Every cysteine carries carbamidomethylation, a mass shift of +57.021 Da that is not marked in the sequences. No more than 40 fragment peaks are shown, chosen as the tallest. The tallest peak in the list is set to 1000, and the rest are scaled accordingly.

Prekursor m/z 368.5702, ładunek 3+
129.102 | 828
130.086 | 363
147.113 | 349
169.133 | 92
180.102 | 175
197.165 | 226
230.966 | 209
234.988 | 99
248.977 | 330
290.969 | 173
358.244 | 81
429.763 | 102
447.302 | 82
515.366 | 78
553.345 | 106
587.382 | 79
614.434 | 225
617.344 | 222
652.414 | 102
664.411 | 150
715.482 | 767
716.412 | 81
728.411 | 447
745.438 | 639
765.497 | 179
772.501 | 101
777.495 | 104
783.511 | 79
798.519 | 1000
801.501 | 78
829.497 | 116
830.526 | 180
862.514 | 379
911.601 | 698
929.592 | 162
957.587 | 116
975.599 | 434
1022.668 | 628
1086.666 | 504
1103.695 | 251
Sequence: KLM(ox)TVRIVK
Confidence: very strong
Precursor mass error: -0.8 ppm
Share of listed intensity explained: 63%
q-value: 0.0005
Source protein: Small ribosomal subunit protein uS7 (RPS5, P46782)
Location: 86-94
Species: Homo sapiens
Observed mass: 1102.689 Da
Order not fixed by the main ion series: none
Peaks accounted for:
y(1) +K: 147.11
y(4) +RIV: 515.37
y(5) +V: 614.43
y(6) +T: 715.48
y(6)(2+): 358.24
y(7) +M(ox): 862.51
y(8) +L: 975.60
b(6): 745.44
b(7)(2+) +I: 429.76
b(8) +V: 957.59
y(1)-18: 129.10
y(1)-17: 130.09
y(7)-64: 798.52
y(8)-64: 911.60
b(6)-17: 728.41
a(8): 929.59
prec: 1103.70

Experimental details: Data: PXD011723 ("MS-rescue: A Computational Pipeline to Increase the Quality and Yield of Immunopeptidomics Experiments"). Organism(s): Homo sapiens. The workflow contained no protease digestion step. Instrument for these spectra: Orbitrap Fusion Lumos.